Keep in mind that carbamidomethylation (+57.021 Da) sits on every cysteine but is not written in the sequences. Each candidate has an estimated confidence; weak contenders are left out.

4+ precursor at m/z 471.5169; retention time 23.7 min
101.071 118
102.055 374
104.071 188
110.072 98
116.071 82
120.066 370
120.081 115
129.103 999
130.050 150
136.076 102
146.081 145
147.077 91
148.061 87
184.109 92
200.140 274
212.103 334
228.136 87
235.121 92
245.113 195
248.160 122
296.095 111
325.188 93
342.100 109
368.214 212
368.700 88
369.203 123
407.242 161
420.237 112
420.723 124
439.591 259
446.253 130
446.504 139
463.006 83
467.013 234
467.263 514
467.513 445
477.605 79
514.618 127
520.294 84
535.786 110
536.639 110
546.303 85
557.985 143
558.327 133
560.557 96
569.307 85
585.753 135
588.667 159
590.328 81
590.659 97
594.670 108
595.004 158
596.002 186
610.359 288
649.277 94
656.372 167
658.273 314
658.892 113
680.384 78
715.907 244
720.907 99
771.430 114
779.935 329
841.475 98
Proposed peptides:
- PNIQAVRTQEKEQIKT | 0.99
Molecular formula: C80H139N25O27
Monoisotopic mass: 1882.0272 Da
Matched intensity: 39%
Cleavages seen: 8 of 15
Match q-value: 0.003
Protein's organism: Homo sapiens
Observed mass: 1882.038 Da
What each peak is:
120.07 → y1+
248.16 → y2+
680.38 → y11++
715.91 → y12++
477.61 → y12+++
779.94 → y13++
520.29 → y13+++
557.99 → y14+++
596.00 → y15+++
212.10 → b2+
325.19 → b3+
569.31 → b10++
588.67 → b15+++
102.06 → y1-H2O+
116.07 → y2-NH3++
771.43 → y13-NH3++
184.11 → a2+
467.01 → parent-H2O++++
467.26 → parent-NH3++++
101.07 → imm. Q
467.51 → parent-NH3++++ isotope

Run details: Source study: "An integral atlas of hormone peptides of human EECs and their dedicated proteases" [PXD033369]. The sample is from Homo sapiens. Human ileum-derived organoids with doxycycline-inducible NEUROG3 were differentiated into enteroendocrine cells to study prohormone processing. CRISPR-Cas9 knockouts of hormone-processing proteases (PCSK1, PCSK2, PCSK1/PCSK2, CPE, CPB1 and others) were compared with parental and wild-type sibling clones by peptidomics of intracellular lysates and stimulated secretomes, in technical triplicates. Recorded for this sample: genotype: wild type. Was there a digestion step? No, the peptides were measured without protease treatment. Instrument: Orbitrap Exploris 480.